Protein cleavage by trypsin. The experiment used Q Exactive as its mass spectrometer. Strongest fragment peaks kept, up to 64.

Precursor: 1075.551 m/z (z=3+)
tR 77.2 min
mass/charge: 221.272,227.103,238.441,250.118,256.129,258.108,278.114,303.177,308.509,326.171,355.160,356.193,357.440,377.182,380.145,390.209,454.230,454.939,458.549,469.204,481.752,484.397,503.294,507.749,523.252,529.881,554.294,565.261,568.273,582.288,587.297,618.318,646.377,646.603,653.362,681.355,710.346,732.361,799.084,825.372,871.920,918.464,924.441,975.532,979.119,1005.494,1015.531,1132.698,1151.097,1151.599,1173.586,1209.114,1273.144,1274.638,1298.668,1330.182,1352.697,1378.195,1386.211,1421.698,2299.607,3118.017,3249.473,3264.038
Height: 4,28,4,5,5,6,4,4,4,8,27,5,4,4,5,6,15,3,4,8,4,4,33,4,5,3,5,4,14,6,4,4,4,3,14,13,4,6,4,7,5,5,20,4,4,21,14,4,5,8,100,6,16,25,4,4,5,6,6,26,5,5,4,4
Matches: {"VPEQNLQDIASRPQNIFTPASSVNDLSQR": 0.99}
Intensity explained: 73%; Cleavages seen: 16 of 28; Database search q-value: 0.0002
Ions assigned:
ion	m/z
y11	1173.586
y4	503.294
PE internal	227.103
PEQ internal	355.160
y13	1421.698
y12	1274.638
y9	1005.494
b8	924.441
b4	454.230
a6	653.362
b5	568.273
y18++	1015.531
b6	681.355
y21++ isotope	1151.599
PEQN internal	469.204
b3	326.171
y6	732.361
PEQNL internal	582.288
y3	390.209
EQ internal	258.108
y25++	1386.211
PAS internal	256.129
QNL internal	356.193
y8	918.464
y21++	1151.097
PEQNLQ internal	710.346
y2	303.177
y11++	587.297
y5	618.318